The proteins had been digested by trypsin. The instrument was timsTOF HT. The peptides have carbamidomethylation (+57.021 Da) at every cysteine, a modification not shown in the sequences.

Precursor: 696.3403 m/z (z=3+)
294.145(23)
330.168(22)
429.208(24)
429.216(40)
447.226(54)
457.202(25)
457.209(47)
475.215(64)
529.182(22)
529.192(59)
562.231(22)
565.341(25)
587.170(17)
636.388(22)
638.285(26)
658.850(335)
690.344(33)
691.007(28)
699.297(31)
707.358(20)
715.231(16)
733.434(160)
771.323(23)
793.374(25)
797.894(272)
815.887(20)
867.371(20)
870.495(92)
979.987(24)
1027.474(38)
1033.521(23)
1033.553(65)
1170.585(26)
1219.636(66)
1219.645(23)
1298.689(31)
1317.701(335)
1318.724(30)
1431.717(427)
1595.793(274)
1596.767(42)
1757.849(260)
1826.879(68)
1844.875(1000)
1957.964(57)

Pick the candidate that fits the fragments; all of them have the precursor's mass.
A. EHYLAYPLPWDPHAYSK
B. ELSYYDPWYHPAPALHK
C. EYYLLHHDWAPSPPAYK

Selected: B, ELSYYDPWYHPAPALHK. How many b and y ions match? 1 for A, 14 for B and 1 for C.

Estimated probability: 99%
Ions assigned:
ion	m/z
y5	565.341
y6	636.388
y7	733.434
y8	870.495
y9	1033.553
y10	1219.636
y11(2+)	658.850
y12	1431.717
y13(2+)	797.894
y14	1757.849
y15	1844.875
y16	1957.964
b3	330.168
b6	771.323
y12-H2O(2+)	707.358
y15-H2O	1826.879
b4-H2O	475.215
b5-H2O	638.285
precursor-H2O(3+)	690.344
SYYD internal	529.192
YDPW internal	562.231